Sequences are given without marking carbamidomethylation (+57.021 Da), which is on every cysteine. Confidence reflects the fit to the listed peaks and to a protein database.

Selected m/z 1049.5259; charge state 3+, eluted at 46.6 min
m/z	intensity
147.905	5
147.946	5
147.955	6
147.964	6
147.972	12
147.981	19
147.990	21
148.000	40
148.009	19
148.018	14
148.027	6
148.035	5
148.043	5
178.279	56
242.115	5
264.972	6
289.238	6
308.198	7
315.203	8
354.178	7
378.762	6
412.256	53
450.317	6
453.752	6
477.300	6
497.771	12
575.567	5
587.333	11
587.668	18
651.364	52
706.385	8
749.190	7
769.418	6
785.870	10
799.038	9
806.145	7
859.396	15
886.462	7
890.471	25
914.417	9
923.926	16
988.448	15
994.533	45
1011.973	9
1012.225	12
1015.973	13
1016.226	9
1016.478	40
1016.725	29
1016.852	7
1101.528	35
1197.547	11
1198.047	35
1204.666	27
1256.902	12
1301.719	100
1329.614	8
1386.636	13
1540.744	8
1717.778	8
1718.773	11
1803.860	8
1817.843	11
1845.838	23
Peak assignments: no ion series assigned
Call: unassigned

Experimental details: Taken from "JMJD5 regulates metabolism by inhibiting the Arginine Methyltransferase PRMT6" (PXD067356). Organisms in this study: Homo sapiens and Mus musculus. Sample conditions: genotype: JMJD5 wild type. The proteins underwent trypsin digestion. Instrument = Orbitrap Fusion Lumos; fragmentation = HCD.